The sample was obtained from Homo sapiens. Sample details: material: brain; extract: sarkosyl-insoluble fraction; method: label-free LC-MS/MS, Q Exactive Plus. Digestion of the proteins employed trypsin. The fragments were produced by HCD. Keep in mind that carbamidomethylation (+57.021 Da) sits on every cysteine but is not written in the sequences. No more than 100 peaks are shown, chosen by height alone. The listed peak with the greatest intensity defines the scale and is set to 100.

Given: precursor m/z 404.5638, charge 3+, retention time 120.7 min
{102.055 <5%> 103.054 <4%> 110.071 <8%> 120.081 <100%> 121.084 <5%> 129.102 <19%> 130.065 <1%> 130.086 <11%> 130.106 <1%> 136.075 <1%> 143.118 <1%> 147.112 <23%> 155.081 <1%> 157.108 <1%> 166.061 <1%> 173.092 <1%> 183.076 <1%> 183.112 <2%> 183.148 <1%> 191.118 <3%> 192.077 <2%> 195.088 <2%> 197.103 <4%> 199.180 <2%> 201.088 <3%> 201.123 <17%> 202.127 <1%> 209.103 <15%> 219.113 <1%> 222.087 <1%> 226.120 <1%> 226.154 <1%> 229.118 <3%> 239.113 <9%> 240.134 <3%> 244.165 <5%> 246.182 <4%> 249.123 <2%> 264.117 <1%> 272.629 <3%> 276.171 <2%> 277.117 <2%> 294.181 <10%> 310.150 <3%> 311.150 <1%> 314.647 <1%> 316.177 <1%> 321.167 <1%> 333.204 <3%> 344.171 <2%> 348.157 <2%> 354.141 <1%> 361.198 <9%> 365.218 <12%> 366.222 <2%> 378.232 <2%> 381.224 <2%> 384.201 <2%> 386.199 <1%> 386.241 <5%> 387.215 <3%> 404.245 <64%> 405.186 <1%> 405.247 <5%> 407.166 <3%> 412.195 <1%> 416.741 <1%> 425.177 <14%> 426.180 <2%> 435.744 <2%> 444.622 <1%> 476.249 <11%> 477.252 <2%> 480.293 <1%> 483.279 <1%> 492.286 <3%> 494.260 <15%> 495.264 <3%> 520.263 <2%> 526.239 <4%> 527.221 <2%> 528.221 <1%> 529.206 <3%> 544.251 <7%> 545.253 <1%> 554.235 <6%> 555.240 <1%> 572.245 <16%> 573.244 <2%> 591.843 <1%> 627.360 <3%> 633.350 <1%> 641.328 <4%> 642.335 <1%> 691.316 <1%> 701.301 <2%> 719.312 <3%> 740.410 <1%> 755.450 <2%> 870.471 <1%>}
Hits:
1. DLIDKFVHPK, 0.99
Mods: none | Chemical formula: C57H90N14O15 | Calculated monoisotopic mass: 1210.6710 Da | Precursor error: -1.2 ppm | Intensity explained: 43% | From protein: Phenylalanine--tRNA ligase, mitochondrial (FARS2, O95363) | Residues: 397-406 | Measured neutral mass: 1210.670 Da | Termini: one end was not made by the enzyme | Order not fixed by the main ion series: none
Annotation:
- 110.071: Imm-H
- 120.081: Imm-F
- 121.084: Imm-F iso1
- 129.102: y1-H2O
- 130.086: y1-NH3
- 130.106: y1-H2O iso1
- 147.112: y1
- 191.118: y3 2+
- 201.123: a2
- 202.127: a2 iso1
- 226.154: y2-H2O
- 229.118: b2
- 244.165: y2
- 276.171: internal-KF
- 366.222: y9 3+
- 378.232: y6 2+
- 381.224: y3
- 384.201: internal-FVH
- 435.744: y7 2+
- 476.249: b8-NH3 2+
- 480.293: y4
- 483.279: y8-H2O 2+
- 492.286: y8 2+
- 627.360: y5
- 755.450: y6